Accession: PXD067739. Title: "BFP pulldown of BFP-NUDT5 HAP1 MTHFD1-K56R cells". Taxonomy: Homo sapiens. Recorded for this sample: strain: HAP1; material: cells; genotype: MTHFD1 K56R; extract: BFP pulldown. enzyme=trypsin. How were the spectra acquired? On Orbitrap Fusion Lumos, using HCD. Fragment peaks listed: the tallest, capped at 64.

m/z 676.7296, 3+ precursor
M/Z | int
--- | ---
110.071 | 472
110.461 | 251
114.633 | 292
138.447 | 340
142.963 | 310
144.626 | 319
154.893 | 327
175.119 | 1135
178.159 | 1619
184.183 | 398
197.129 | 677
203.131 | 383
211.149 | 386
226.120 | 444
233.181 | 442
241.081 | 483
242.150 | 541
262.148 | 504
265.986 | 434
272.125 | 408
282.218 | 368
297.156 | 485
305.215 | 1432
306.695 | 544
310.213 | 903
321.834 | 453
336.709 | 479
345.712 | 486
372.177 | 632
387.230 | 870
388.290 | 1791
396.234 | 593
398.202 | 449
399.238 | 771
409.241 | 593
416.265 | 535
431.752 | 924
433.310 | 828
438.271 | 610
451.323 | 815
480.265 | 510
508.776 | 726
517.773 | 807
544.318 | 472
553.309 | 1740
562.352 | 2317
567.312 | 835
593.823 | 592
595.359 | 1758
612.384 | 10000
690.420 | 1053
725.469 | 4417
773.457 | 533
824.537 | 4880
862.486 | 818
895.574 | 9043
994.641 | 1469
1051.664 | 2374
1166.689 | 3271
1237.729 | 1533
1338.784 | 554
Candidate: (tmtpro)-KEQTADGVAVIPVLQR (possible, 60%) / K(tmtpro)EQTADGVAVIPVLQR (unlikely, 35%)
The peaks do not settle the modification site.
From protein: ADP-sugar pyrophosphatase (NUDT5, Q9UKK9)
Location: 55-70
Protein's organism: Homo sapiens
Precursor neutral mass: 2027.167 Da
Assignments for the leading candidate: 175.119 [y1+]; 197.129 [internal PV]; 242.150 [internal LQ]; 272.125 [internal DGV]; 305.215 [cleaved tag]; 306.695 [y5++]; 310.213 [internal VIP]; 336.709 [b3-H2O++]; 345.712 [b3++]; 387.230 [b4-H2O++]; 396.234 [b4++]; 399.238 [y3-NH3+]; 416.265 [y3+]; 431.752 [b5++]; 433.310 [b1+]; 438.271 [internal PVLQ]; 480.265 [b6-H2O++]; 508.776 [b7-H2O++]; 517.773 [b7++]; 562.352 [b2+]; 567.312 [b8++]; 593.823 [b9-H2O++]; 595.359 [y5-NH3+]; 612.384 [y5+]; 690.420 [b3+]; 725.469 [y6+]; 773.457 [b4-H2O+]; 824.537 [y7+]; 862.486 [b5+]; 895.574 [y8+]; 994.641 [y9+]; 1051.664 [y10+]; 1166.689 [y11+]; 1237.729 [y12+]; 1338.784 [y13+]